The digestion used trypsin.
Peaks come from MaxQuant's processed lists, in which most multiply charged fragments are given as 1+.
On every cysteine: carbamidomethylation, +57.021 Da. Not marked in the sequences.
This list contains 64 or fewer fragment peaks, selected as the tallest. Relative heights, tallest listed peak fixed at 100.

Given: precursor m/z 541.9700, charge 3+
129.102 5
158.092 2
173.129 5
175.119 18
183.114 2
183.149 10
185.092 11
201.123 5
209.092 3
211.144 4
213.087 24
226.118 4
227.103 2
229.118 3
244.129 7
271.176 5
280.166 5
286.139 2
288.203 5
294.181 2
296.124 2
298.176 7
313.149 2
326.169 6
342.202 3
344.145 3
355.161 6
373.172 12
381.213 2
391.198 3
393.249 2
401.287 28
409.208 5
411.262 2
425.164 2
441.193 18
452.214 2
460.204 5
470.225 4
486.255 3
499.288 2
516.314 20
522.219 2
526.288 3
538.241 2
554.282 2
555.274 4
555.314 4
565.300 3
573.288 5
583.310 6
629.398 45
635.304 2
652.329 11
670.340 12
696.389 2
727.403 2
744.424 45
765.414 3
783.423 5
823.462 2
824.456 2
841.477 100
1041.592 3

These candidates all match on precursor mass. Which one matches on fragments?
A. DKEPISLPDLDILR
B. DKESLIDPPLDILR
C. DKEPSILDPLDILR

Final answer: A, DKEPISLPDLDILR.

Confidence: very strong, 99%
Identified fragments:
mz,ion
158.092,y1-NH3
173.129,internal IS-CO
175.119,y1
183.114,internal IS-H2O
183.149,internal PI-CO
185.092,internal PD-CO
201.123,internal IS
211.144,internal PI
213.087,internal PD
226.118,b2-H2O
227.103,b2-NH3
229.118,internal DL
244.129,b2
271.176,y2-NH3
280.166,internal PIS-H2O
288.203,y2
298.176,internal PIS
326.169,internal LPD
342.202,internal LDI
344.145,internal DLD
355.161,b3-H2O
373.172,b3
401.287,y3
411.262,internal PISL
452.214,b4-H2O
470.225,b4
499.288,y4-NH3
516.314,y4
554.282,internal PDLDI
555.314,a5
565.300,b5-H2O
583.310,b5
629.398,y5
652.329,b6-H2O
670.340,b6
727.403,y6-NH3
744.424,y6
765.414,b7-H2O
783.423,b7
823.462,y7-H2O
824.456,y7-NH3
841.477,y7
1041.592,y9